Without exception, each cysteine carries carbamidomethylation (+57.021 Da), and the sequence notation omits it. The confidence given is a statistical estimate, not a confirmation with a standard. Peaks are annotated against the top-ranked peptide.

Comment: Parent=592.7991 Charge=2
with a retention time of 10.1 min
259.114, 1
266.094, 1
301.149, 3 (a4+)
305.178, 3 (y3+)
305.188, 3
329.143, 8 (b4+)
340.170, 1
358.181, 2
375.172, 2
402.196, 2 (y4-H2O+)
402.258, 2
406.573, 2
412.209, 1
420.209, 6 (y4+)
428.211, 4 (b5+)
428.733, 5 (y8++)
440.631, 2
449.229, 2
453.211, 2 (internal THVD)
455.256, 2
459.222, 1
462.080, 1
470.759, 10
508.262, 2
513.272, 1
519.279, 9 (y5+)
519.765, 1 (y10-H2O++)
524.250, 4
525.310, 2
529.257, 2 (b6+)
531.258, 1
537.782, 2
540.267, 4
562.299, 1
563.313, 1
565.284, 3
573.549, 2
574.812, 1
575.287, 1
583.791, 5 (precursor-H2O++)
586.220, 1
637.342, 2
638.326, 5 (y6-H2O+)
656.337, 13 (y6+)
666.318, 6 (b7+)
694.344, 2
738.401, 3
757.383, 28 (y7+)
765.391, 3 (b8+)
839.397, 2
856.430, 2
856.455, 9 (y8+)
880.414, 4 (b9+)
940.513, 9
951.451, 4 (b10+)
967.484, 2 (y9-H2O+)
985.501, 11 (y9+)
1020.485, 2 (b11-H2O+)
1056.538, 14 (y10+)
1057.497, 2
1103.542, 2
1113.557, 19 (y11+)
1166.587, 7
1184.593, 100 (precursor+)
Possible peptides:
- AGAEVTHVDASK (0.99)
Mods: none
Explained intensity: 75%
Source protein: SAM dependent methyltransferase, hypothetical (BruAb1_0147, Q57FM5)
Protein positions: 226-237
Organism: Brucella abortus
Order taken from the database: S11-K12

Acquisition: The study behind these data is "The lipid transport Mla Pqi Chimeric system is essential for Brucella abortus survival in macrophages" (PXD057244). The sample under study is from Brucella abortus. Sample conditions: material: cell lysate; extract: Strep-tag affinity pull-down of MpcA (MagStrep XT beads). Digestion was done with trypsin. Instrument = timsTOF Pro.